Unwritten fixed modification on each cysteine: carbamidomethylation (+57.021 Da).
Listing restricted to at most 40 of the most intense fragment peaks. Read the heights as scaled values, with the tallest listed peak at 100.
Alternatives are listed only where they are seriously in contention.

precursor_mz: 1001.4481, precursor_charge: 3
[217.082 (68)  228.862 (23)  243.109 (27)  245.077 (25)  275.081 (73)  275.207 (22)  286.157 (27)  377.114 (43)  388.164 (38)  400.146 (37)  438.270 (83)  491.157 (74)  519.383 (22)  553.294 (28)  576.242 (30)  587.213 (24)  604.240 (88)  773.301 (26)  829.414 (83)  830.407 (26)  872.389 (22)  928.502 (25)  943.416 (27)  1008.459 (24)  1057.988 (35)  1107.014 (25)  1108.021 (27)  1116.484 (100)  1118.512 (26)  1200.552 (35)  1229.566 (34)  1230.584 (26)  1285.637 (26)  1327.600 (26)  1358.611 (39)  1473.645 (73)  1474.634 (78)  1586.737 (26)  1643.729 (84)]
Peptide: TDCNLWVVENQGIDEIDGDFEDYKK
Match probability: 99%
Precursor error: -2.1 ppm | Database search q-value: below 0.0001 | Organism: Caenorhabditis elegans | Measured neutral mass: 3001.322 Da | Order not shown by the fragments: T1-D2, V7-E9, N10-Q11, D17-D19, F20-E21
Interpreted peaks: 217.082 b(2), 243.109 NQ internal, 245.077 DE internal, 275.081 CN internal, 275.207 y(2), 286.157 WV internal, 377.114 b(3), 388.164 CNL internal, 438.270 y(3), 491.157 b(4), 553.294 y(4), 576.242 a(5), 587.213 b(5)-NH3, 604.240 b(5), 773.301 b(6)-NH3, 829.414 y(6), 943.416 y(16)^2+, 1107.014 y(19)^2+, 1116.484 y(9), 1229.566 y(10), 1358.611 y(11), 1473.645 y(12), 1586.737 y(13), 1643.729 y(14)

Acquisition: The material is from Caenorhabditis elegans. The digesting enzyme was trypsin. Instrument: Q Exactive HF, HCD.